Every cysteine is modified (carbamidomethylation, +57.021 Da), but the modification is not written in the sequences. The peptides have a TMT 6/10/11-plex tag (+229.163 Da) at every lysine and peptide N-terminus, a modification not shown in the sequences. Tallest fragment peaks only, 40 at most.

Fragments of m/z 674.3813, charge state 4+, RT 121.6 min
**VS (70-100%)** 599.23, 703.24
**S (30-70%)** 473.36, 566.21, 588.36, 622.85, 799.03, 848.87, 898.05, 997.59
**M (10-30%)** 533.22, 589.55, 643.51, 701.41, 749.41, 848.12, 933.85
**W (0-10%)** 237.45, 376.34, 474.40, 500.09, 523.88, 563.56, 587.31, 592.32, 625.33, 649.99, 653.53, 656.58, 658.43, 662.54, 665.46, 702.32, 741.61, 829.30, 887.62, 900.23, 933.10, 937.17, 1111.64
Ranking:
1. RVQIEAAQCPDVVVAQIDPK (almost certain)
Modifications: only the fixed ones
Error: +0.8 ppm
Explained intensity: 48%
Precursor neutral mass: 2693.496 Da
Residues the ladder does not order: R1-Q8, P10-D11
Peak labels: y1 +K (376.34), y2 +P (473.36), y3 +D (588.36), y4 +I (701.41), y5 +Q (829.30), b8++ (563.56), b9++ +C (643.51), b11++ +PD (749.41), b12++ +V (799.03), b13++ +V (848.87), b14++ +V (898.05), b15++ +A (933.85), b18++ +QID (1111.64), b7 or b16++ (997.59), y2 isotope (474.40), y3 isotope (589.55), y4 isotope (702.32)

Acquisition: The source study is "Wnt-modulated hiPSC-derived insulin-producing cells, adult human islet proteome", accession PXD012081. Species sampled: Homo sapiens. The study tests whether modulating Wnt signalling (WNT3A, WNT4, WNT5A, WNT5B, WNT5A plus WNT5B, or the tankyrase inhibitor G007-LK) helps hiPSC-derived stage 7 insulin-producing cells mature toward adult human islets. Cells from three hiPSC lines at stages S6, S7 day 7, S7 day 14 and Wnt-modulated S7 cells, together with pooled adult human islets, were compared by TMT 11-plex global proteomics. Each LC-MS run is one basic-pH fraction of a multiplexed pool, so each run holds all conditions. Recorded for this sample: run type: fraction series; material: hiPSC-derived pancreatic endocrine cells and adult pancreatic islets (mixed in TMT pool); extract: basic pH reversed-phase peptide fraction. Proteolysis: trypsin. Mass spectrometer Orbitrap Fusion, fragmentation CID. The fragment scans are low resolution (about ±0.5 m/z).